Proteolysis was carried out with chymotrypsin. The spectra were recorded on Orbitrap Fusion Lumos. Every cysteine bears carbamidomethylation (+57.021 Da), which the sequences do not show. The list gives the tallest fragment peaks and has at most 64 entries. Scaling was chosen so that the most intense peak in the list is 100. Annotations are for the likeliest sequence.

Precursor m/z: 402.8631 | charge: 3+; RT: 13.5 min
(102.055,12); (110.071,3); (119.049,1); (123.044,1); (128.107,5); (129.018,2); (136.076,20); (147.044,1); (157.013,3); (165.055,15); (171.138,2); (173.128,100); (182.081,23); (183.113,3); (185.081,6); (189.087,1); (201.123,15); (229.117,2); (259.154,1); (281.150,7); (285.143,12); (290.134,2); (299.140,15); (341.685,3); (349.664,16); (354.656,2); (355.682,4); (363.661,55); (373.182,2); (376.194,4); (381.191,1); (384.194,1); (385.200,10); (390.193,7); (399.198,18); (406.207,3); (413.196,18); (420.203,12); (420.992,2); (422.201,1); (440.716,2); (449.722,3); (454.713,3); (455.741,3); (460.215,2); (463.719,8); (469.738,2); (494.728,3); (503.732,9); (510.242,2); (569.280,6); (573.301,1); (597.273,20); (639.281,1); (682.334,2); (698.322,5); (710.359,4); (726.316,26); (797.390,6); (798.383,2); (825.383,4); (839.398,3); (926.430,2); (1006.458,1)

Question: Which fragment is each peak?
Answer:
173.128 a(2)
182.081 y(1)
136.076 immonium Y
399.198 b(7)²⁺
201.123 b(2)
102.055 immonium E
503.732 y(8)²⁺
463.719 b(8)²⁺
390.193 b(7)-H2O²⁺
281.150 y(2)
797.390 b(7)
110.071 immonium H
454.713 b(8)-H2O²⁺
183.113 b(2)-H2O
494.728 y(8)-H2O²⁺
229.117 int EV
373.182 int SER
510.242 int ERSH
460.215 y(7)²⁺
926.430 b(8)
573.301 b(5)
1006.458 y(8)

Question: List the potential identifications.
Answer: SLSERSHEVY
Confidence: 98%

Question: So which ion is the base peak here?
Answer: m/z 173.128 is identified as a(2), representing the first 2 residues (SL), charge 1+, minus CO.

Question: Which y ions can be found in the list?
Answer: y1, y2, y7 and y8.